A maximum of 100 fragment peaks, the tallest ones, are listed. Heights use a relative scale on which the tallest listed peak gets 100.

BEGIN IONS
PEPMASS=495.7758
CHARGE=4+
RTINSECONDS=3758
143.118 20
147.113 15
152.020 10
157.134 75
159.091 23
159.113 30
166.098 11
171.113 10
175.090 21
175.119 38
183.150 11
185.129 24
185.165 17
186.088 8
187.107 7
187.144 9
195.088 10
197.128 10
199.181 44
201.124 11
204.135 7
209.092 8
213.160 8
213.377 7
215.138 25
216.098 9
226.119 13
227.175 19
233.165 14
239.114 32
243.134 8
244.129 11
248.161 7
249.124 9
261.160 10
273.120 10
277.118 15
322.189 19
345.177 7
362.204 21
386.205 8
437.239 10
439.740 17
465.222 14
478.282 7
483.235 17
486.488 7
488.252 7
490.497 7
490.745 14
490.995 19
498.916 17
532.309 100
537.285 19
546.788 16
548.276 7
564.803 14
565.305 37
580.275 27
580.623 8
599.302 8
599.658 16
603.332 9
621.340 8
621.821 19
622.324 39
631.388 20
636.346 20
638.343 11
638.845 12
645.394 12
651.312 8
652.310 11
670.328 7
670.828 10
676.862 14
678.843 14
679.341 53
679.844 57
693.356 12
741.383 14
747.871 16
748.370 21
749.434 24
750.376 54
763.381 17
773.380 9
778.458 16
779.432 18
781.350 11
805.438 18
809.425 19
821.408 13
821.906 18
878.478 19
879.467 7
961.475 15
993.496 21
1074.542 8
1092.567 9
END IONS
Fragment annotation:
175.119	y(1) +R
322.189	y(2) +F
226.119	y(3)(2+) +E
580.275	y(4) +E
693.356	y(5) +I
750.376	y(6) +G
878.478	y(7) +K
439.740	y(7)(2+)
993.496	y(8) +D
1092.567	y(9) +V
546.788	y(9)(2+)
603.332	y(10)(2+) +L
676.862	y(11)(2+) +F
741.383	y(12)(2+) +E
805.438	y(13)(2+) +K
537.285	y(13)(3+)
185.129	b(2) +AL
488.252	y(8)-H2O(2+)
1074.542	y(9)-H2O
157.134	a(2)
Leading candidate: ALSVKEFLVDKGIEEFR
Posterior probability: 0.99
Cleavages seen: 14 of 16; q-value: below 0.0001; Precursor neutral mass: 1979.074 Da; Order not shown by the fragments: A1-L2, S3-V4

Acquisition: Sample species: Maribacter sp. MAR_2009_72. Conditions of this sample: strain: MAR_2009_72 (DSM 29384); material: cells; medium: HaHa_100V with 0.3 g/L casamino acids; treatment: galactose; dose: 2 g/L; time: harvest at OD600 0.25. Digestion was done with trypsin. Fragmentation by HCD; spectra measured on Q Exactive HF.